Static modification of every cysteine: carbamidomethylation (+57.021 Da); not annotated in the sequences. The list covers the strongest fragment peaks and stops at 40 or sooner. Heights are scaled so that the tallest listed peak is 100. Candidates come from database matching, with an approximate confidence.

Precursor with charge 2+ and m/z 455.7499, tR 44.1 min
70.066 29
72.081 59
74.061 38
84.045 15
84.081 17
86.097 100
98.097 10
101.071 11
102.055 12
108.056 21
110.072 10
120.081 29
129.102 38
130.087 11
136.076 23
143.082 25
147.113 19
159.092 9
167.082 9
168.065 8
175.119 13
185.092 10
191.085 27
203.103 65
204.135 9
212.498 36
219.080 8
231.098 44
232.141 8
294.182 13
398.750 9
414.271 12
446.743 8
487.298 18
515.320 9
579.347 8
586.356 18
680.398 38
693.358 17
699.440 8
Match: TETTAIFK, probability 99%
Formula: C41H67N9O14
Precursor error: +4.9 ppm
Matched intensity: 52%
Backbone bonds with an ion: 4 of 7
Protein match: Alpha-amylase (CNAG_03146, J9VPG5)
Position in protein: 237-244
Peak labels: 74.061: a1, 84.045: imm. E-H2O, 84.081: imm. K-NH3, 86.097: imm. L/I, 102.055: imm. E, 120.081: imm. F, 129.102: y1-H2O, 130.087: y1-NH3, 147.113: y1, 203.103: a2, 231.098: b2, 294.182: y2, 446.743: precursor-H2O(2+), 579.347: y5, 680.398: y6

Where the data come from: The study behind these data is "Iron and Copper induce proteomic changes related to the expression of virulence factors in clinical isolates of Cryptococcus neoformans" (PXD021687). Sampled organism(s): Cryptococcus neoformans VNI. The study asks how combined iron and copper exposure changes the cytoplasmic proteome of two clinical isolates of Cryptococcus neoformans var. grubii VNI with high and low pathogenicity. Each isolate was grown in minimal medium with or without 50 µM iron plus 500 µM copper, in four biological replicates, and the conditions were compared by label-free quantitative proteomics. Recorded for this sample: strain: clinical isolate 2807 (VNI); material: cytoplasmic protein extract of yeast cells; medium: minimal medium. The digestion used trypsin. Analysis was carried out on Q Exactive HF.